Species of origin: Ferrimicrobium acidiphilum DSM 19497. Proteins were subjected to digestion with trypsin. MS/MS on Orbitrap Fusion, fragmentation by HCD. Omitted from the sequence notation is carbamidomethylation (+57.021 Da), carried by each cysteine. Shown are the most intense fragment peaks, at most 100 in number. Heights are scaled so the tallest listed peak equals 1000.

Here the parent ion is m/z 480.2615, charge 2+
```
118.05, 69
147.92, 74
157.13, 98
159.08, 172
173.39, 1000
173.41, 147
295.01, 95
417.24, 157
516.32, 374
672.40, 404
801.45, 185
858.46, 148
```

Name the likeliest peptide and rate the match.
TGEGVVELR (confident)

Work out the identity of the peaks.
  417.24 y3+
  516.32 y4+
  672.40 y6+
  801.45 y7+
  858.46 y8+
  159.08 b2+

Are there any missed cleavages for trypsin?
Zero missed sites.

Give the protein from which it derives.
GTPase Era (era, A0A0D8FRS9), residues 148 to 156.

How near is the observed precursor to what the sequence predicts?
Compared with the calculated m/z (480.2615), the error amounts to +0.1 ppm.

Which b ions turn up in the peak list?
b2.